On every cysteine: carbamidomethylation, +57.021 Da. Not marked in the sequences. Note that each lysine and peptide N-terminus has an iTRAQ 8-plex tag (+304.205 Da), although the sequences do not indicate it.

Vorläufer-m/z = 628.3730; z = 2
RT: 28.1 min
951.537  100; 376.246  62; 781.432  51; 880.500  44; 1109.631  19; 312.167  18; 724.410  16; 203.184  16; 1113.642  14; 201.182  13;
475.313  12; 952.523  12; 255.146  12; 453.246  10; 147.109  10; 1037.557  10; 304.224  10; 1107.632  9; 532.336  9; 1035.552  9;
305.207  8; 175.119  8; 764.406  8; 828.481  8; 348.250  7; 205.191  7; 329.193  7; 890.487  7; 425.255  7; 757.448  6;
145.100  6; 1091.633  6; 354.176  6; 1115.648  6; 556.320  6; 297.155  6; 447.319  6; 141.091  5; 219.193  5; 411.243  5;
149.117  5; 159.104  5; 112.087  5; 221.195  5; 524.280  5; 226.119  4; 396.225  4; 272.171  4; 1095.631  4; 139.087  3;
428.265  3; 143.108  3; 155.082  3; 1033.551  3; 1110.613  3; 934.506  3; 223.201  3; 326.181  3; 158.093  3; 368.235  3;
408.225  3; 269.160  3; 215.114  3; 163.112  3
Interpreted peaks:
m/z 376.246: b1+
m/z 781.432: y9+
m/z 880.500: y10+
m/z 312.167: y3-NH3+
m/z 724.410: y8+
m/z 475.313: b2+
m/z 255.146: y2-NH3+
m/z 453.246: internal-PAGAVG
m/z 532.336: b3+
m/z 175.119: y1+
m/z 764.406: y9-NH3+
m/z 828.481: b7+
m/z 348.250: a1+
m/z 329.193: y3+
m/z 757.448: b6+
m/z 556.320: y6+
m/z 297.155: internal-PAGA
m/z 447.319: a2+
m/z 112.087: imm(R-NH3)
m/z 226.119: internal-GPA
m/z 396.225: internal-PAGAV
m/z 272.171: y2+
m/z 428.265: y4+
m/z 155.082: internal-GP
m/z 158.093: y1-NH3+
Top hit: AVGPAGAVGPR
Certainty: 0.99
Modifications: only the fixed ones
Error: -2.9 ppm
Bond coverage: 9 of 10
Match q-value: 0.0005
Neutral mass: 1254.731 Da
Residues whose order the peaks leave open: P4-A5

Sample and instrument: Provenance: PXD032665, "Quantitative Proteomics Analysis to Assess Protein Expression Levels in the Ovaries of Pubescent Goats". The sample originates from Capra hircus. Sample details: strain: Anhui white goat; material: ovary; itraq mix: prepubertal and pubertal ovaries. Cleavage enzyme: trypsin. MS/MS acquired on Q Exactive HF.